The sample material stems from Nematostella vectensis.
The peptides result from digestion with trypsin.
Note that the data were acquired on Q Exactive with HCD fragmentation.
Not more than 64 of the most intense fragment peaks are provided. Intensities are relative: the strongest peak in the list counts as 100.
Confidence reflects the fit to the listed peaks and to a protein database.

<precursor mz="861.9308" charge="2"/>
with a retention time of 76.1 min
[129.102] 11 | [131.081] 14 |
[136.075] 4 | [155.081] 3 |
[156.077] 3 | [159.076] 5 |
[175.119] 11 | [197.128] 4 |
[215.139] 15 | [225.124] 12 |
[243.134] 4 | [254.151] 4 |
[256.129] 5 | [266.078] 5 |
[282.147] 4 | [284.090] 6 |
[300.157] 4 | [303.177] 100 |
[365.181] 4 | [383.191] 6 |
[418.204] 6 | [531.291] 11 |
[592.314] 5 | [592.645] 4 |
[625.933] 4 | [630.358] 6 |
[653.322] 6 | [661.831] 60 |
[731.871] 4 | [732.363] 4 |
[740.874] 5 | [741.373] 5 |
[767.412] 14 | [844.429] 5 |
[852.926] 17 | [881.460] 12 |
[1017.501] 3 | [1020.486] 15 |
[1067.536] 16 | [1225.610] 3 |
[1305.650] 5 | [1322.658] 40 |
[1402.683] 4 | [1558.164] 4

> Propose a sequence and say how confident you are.
- ELGTPGTWNHVIDQR, probability 99%

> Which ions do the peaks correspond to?
131.081 (GT-CO internal), 155.081 (PG internal), 159.076 (GT internal), 175.119 (y(1)), 215.139 (a(2)), 225.124 (b(2)-H2O), 243.134 (b(2)), 256.129 (GTP internal), 282.147 (b(3)-H2O), 300.157 (b(3)), 303.177 (y(2)), 383.191 (b(4)-H2O), 418.204 (y(3)), 531.291 (y(4)), 630.358 (y(5)), 653.322 (b(12)++), 661.831 (y(11)++), 731.871 (y(13)-H2O++), 732.363 (y(13)-NH3++), 740.874 (y(13)++), 741.373 (y(13)++ isotope), 767.412 (y(6)), 852.926 (precursor-H2O++), 881.460 (y(7)), 1067.536 (y(8)), 1225.610 (y(10)), 1305.650 (b(12)), 1322.658 (y(11)), 1402.683 (b(13)-H2O)

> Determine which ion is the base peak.
m/z 303.177 is y(2): the last 2 residues (QR), charge 1+.

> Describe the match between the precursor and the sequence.
From the calculated m/z, 861.9315, an error of -0.9 ppm follows.

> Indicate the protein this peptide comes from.
Aspartate aminotransferase (NEMVEDRAFT_v1g246662, A7SPW2), residues 342 to 356.